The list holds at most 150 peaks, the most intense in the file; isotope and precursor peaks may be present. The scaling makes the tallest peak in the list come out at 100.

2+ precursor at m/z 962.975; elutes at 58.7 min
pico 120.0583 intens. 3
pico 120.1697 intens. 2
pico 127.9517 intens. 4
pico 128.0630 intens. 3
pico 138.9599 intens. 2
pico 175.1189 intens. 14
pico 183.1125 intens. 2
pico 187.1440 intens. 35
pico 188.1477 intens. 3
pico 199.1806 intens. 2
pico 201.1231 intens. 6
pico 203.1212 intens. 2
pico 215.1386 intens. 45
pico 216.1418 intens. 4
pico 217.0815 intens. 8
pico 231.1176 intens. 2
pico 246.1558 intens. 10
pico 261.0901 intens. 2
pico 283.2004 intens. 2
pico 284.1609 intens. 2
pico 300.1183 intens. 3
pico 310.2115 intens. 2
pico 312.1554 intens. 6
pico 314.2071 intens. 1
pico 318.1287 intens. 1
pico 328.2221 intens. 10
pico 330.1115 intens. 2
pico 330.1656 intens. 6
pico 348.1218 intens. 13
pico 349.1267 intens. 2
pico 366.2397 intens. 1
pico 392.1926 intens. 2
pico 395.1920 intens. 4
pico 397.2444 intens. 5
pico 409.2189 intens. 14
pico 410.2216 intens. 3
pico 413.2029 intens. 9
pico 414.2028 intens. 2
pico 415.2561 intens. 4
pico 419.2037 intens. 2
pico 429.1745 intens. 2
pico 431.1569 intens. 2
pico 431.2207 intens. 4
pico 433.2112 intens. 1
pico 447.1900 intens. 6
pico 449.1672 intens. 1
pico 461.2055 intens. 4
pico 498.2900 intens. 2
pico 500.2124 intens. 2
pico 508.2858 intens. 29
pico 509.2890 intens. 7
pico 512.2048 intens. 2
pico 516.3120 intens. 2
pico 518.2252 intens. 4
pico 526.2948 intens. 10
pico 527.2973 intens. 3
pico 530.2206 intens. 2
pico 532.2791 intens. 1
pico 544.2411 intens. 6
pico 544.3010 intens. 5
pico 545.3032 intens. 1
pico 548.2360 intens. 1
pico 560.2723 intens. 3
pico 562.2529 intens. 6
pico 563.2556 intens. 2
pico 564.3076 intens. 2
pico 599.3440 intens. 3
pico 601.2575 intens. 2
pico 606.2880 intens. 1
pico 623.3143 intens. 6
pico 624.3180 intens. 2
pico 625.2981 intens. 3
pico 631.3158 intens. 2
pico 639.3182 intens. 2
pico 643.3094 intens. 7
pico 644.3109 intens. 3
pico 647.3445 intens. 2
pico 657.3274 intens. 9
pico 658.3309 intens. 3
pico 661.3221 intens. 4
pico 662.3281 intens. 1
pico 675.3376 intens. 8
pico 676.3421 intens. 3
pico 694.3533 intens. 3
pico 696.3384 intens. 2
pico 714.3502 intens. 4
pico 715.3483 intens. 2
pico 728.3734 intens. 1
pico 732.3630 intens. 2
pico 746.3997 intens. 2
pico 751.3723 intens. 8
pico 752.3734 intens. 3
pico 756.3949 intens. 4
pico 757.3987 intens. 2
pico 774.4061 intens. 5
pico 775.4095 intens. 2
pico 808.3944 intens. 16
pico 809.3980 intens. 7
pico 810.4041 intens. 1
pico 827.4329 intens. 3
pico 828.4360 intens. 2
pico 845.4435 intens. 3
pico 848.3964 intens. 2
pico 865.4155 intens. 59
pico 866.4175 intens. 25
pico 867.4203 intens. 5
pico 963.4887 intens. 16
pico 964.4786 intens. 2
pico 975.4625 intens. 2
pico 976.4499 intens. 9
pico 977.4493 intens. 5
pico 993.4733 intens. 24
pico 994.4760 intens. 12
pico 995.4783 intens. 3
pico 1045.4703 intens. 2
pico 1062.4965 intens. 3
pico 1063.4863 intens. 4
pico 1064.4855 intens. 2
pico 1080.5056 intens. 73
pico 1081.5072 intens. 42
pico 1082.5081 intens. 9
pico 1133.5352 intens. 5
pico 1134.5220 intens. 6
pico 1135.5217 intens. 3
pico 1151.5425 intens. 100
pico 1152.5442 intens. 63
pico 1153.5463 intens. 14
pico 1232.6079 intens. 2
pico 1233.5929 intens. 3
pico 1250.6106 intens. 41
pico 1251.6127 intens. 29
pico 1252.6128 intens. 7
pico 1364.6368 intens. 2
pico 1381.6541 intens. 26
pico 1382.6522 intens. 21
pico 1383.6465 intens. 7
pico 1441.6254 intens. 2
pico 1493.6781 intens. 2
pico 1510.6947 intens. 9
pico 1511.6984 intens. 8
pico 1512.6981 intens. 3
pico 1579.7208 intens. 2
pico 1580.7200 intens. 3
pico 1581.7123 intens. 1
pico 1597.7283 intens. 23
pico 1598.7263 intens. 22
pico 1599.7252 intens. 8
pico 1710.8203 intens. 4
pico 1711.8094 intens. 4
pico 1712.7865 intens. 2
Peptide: unassigned

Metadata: Proteolysis was carried out with trypsin. Instrument: Orbitrap Exploris 480; fragmentation: HCD.